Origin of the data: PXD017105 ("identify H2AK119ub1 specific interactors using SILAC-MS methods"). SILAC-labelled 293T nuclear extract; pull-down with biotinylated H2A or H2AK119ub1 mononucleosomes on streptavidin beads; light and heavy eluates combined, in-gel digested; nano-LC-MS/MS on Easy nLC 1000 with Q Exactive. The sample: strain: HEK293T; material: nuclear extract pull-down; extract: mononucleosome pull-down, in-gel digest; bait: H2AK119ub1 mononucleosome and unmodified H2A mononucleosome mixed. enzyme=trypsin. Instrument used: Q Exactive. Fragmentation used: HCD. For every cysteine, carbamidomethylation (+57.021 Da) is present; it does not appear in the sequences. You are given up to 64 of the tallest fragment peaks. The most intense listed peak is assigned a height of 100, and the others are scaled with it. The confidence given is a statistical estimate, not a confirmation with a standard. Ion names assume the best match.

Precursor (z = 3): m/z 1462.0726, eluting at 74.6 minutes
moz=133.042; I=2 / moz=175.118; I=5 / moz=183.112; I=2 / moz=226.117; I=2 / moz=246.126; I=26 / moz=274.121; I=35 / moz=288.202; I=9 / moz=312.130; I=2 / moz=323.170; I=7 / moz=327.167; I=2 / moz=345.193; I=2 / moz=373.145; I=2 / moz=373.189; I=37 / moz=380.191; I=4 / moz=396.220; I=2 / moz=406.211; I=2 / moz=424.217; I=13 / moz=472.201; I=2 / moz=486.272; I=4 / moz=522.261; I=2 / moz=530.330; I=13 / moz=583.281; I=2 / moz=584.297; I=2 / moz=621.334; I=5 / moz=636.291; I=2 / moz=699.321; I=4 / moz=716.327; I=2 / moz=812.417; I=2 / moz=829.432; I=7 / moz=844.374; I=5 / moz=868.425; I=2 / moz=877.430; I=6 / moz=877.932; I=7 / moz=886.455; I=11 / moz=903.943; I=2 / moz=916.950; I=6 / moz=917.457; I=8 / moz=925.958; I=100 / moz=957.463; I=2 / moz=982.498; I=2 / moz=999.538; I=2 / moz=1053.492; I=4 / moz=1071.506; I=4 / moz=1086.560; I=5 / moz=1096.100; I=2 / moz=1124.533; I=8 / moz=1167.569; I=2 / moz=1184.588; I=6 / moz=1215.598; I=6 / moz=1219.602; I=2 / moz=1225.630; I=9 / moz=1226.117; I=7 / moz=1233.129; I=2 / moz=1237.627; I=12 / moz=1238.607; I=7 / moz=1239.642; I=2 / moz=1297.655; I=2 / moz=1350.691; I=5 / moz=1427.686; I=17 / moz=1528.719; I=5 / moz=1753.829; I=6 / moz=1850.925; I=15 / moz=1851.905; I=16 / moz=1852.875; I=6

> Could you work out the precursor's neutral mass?
(m/z − 1.00728) × 3 = 4383.196 Da.

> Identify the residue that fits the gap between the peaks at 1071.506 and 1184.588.
Measured gap 113.082 versus residue mass 113.084: a match to leucine or isoleucine (L/I).

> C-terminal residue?
R, arginine.

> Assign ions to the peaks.
mz,ion
133.042,a_1
175.118,y_1
226.117,PQ internal
246.126,a_2
274.121,b_2
288.202,y_2
312.130,SSH internal
323.170,PPQ internal
345.193,a_3
373.189,b_3
406.211,y_7-H2O++
424.217,PPQT internal
472.201,IDDQ internal
486.272,b_4
522.261,PISSH internal
530.330,y_4
583.281,b_5-H2O
621.334,PISSHV internal
636.291,PPQTPD internal
716.327,b_6
812.417,y_7-NH3
829.432,y_7
844.374,b_7
868.425,y_16-H2O++
877.430,y_16++
877.932,y_16++ M+1
886.455,y_8
916.950,y_17-H2O++
917.457,y_17-NH3++
925.958,y_17++
957.463,b_8
982.498,y_18++
999.538,y_9
1053.492,b_9-H2O
1071.506,b_9
1086.560,y_10
1167.569,b_10-NH3
1184.588,b_10
1215.598,y_11
1297.655,b_11
1427.686,y_13
1528.719,y_14
1753.829,y_16
1850.925,y_17

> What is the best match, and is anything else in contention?
* CLVIDDQLNILPISSHVATMEALPPQTPDESLGPSDLELR, probability 0.99

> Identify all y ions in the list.
y1, y2, y4, y7, y8, y9, y10, y11, y13, y14, y16, y17 and y18.

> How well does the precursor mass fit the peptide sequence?
Calc. m/z 1462.0732, error -0.4 ppm.

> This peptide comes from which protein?
RNA cytidine acetyltransferase (NAT10, Q9H0A0), residues 197 to 236.

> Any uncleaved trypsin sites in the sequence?
No.